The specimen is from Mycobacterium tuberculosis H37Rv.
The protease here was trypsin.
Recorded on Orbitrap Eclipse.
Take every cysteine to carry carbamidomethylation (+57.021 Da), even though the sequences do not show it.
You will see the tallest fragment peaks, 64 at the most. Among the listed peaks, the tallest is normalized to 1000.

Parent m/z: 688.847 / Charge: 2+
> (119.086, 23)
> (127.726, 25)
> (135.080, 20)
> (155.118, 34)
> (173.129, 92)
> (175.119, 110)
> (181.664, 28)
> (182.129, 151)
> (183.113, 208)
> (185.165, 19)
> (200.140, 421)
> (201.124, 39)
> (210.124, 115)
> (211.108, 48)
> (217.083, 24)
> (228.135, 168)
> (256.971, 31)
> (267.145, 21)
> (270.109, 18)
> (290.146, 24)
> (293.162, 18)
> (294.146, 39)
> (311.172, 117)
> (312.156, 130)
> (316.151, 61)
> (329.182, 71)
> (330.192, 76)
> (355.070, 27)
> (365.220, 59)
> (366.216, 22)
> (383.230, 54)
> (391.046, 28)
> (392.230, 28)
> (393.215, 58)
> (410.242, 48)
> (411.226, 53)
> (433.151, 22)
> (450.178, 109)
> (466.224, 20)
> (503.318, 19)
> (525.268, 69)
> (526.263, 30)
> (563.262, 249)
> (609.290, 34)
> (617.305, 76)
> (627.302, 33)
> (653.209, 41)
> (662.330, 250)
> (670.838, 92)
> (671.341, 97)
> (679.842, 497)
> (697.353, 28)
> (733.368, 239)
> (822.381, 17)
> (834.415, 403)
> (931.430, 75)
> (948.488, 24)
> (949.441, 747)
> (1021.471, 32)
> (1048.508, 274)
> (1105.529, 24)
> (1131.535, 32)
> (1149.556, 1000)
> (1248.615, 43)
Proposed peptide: QVTVDTAVLCDR
Confidence in the match: 99%
Mods: only the fixed ones; Molecular formula: C56H97N17O21S; Monoisotopic mass: 1375.6766 Da; Backbone bonds with an ion: 10 of 11; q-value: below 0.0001; Protein match: Chaperone protein DnaJ 2 (dnaJ2, P9WNV7); Organism: Mycobacterium tuberculosis; Precursor neutral mass: 1375.679 Da; Order taken from the database: Q1-V2
Labelled peaks:
- 173.129: VT-CO internal
- 175.119: y1
- 183.113: VT-H2O internal
- 200.140: a2
- 201.124: VT internal
- 210.124: b2-H2O
- 211.108: b2-NH3
- 217.083: DT internal
- 228.135: b2
- 290.146: y2
- 311.172: b3-H2O
- 312.156: b3-NH3
- 316.151: TVD internal
- 329.182: b3
- 410.242: b4-H2O
- 411.226: b4-NH3
- 433.151: y3-NH3
- 450.178: y3
- 466.224: y8-H2O++
- 525.268: b5-H2O
- 563.262: y4
- 627.302: b6-NH3
- 662.330: y5
- 679.842: precursor-H2O++
- 697.353: b7-H2O
- 733.368: y6
- 834.415: y7
- 931.430: y8-H2O
- 949.441: y8
- 1048.508: y9
- 1149.556: y10